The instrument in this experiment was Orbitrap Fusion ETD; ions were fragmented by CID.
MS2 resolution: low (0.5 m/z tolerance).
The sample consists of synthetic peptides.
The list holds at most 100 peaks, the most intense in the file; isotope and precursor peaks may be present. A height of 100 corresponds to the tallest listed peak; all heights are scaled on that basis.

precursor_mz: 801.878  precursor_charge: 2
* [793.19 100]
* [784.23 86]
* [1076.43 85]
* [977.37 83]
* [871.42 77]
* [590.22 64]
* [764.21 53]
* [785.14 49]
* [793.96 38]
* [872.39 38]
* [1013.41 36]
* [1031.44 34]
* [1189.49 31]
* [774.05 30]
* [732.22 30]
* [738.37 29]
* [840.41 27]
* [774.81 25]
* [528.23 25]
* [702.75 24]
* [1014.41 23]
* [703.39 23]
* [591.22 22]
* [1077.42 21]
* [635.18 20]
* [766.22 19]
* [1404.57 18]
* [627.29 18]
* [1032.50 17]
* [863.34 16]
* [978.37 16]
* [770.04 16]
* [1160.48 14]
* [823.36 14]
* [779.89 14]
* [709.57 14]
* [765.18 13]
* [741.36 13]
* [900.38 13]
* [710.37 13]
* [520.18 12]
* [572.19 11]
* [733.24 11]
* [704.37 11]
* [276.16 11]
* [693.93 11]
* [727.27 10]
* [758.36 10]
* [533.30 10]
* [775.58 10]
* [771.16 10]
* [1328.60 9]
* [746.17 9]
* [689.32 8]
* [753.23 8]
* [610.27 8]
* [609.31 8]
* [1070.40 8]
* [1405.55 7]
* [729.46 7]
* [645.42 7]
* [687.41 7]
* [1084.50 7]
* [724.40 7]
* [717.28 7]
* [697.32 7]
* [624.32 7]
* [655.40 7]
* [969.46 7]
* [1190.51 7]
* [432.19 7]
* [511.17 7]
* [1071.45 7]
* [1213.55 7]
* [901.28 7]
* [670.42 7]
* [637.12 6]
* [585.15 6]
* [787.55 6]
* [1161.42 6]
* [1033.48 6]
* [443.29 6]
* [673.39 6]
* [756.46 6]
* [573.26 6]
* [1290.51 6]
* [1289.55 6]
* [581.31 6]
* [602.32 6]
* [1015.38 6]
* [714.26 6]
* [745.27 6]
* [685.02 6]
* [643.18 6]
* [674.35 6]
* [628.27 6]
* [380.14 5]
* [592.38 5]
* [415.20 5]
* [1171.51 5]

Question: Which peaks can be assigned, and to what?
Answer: [(432.19, "y3"), (533.30, "y4"), (590.22, "y5"), (703.39, "y6"), (871.42, "y8"), (1031.44, "y9"), (1160.48, "y10"), (1289.55, "y11"), (645.42, "y11²⁺"), (745.27, "y13²⁺"), (443.29, "b4"), (572.19, "b5"), (732.22, "b6"), (900.38, "b8"), (1013.41, "b9"), (1070.40, "b10"), (1171.51, "b11"), (714.26, "b6-H2O"), (793.19, "prec-H2O²⁺"), (591.22, "y5 M+1"), (704.37, "y6 M+1"), (733.24, "b6 M+1"), (872.39, "y8 M+1"), (901.28, "b8 M+1"), (1032.50, "y9 M+1"), (1161.42, "y10 M+1"), (1290.51, "y11 M+1")]

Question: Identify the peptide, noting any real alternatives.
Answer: LAEEEC(cam)PALGTQER
Est. probability: 99%
Lower-ranked matches: none

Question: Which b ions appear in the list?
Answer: b4, b5, b6, b8, b9, b10 and b11.

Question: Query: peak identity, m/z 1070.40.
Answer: The peak at m/z 1070.40 is the ion b10, which here means the first 10 residues (LAEEECPALG), charge 1+.

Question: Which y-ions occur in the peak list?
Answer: y3, y4, y5, y6, y8, y9, y10, y11 and y13.

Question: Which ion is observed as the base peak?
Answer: m/z 793.19 is labelled prec-H2O²⁺, which refers to the whole peptide after loss of water.